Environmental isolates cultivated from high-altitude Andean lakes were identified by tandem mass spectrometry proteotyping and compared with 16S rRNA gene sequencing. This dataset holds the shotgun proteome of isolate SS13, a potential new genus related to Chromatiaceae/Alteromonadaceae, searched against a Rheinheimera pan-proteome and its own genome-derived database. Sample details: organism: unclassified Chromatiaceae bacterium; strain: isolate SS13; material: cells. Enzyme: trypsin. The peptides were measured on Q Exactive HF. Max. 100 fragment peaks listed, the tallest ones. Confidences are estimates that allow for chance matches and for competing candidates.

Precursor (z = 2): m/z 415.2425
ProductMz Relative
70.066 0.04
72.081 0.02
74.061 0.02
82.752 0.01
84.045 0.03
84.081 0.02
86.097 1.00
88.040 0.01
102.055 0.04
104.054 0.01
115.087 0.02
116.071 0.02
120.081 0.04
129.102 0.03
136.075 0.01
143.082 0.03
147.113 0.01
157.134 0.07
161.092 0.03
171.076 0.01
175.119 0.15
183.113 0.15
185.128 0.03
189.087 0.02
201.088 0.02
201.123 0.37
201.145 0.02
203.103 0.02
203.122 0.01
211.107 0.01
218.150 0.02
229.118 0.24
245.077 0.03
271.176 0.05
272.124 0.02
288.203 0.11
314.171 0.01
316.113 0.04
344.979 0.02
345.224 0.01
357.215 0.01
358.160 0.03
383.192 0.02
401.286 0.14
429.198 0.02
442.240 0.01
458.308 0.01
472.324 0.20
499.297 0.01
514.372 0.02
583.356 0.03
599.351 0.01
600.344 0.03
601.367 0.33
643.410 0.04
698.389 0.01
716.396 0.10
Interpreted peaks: 84.05 immonium E-H2O; 86.10 immonium L/I; 88.04 immonium D; 102.06 immonium E; 157.13 internal AI-CO; 175.12 y1; 185.13 internal AI; 201.09 internal EA; 201.12 a2; 211.11 b2-H2O; 229.12 b2; 245.08 internal DE; 271.18 y2-NH3; 288.20 y2; 314.17 internal EAI; 316.11 internal DEA; 358.16 b3; 401.29 y3; 429.20 b4; 472.32 y4; 583.36 y5-H2O; 601.37 y5; 698.39 y6-H2O; 716.40 y6
Top hit: LDEAILR, probability 0.85; alternatively something unlisted, probability 0.15
Mods: none; Calculated monoisotopic mass: 828.4705 Da; Precursor mass error: -0.1 ppm; Bond coverage: 6 of 6; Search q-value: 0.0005; Precursor neutral mass: 828.470 Da